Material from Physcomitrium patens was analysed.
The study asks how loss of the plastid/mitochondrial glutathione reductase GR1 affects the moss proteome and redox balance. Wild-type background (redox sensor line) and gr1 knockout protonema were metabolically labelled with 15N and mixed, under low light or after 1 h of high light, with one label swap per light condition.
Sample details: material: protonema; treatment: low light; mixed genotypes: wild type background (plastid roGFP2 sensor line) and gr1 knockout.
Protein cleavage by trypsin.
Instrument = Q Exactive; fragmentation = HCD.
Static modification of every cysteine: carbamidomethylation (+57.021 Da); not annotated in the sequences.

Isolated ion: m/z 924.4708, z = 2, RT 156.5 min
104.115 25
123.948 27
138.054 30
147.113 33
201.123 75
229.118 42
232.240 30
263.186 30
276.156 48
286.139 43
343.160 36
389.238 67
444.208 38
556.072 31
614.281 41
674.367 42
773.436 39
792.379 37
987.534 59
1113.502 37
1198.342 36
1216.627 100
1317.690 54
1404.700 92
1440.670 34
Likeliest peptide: DLGGTSTTQDVVDAVIEK 99%
PTMs: none
Calculated monoisotopic mass: 1846.9160 Da
Explained intensity: 72%
Bonds covered: 12 of 17
Source protein: Isopropylmalate dehydrogenase-like domain-containing protein (LOC112286085, A0A2K1K7V9)
Location: 347-364
Residues the ladder does not order: D1-L2, T8-Q9, D10-V11, D13-V15
Fragment assignments: 147.113 y1; 276.156 y2; 389.238 y3; 674.367 y6; 773.436 y7; 987.534 y9; 1216.627 y11; 1317.690 y12; 1404.700 y13; 229.118 b2; 286.139 b3; 343.160 b4; 444.208 b5; 614.281 b7-18; 201.123 a2